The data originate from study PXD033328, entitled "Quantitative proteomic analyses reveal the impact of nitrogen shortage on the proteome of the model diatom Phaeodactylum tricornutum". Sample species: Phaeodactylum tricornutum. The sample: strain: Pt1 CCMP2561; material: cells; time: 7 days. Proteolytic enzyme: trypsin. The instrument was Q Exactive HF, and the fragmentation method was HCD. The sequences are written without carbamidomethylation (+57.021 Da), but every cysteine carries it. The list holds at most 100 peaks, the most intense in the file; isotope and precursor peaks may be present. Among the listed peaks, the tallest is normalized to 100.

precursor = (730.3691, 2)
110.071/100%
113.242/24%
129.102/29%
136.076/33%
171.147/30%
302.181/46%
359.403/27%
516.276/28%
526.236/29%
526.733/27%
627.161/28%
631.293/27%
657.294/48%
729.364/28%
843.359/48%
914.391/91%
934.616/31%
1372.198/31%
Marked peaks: 657.294 [y5+]; 843.359 [y7+]; 914.391 [y8+]; 526.236 [y9++]; 631.293 [y11++]; 171.147 [a2+]; 110.071 [immonium H]; 526.733 [y9++ isotope]
Best hit: VVPLHAADHEESR
Estimated probability: 90%
Molecular formula: C62H98N20O21
Precursor mass error: +1.4 ppm
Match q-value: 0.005
Protein: Uncharacterized protein (PTTT1_LOCUS46537, A0A8J9X827)
Measured neutral mass: 1458.724 Da
Order not shown by the fragments: P3-L4, A7-D8, H9-R13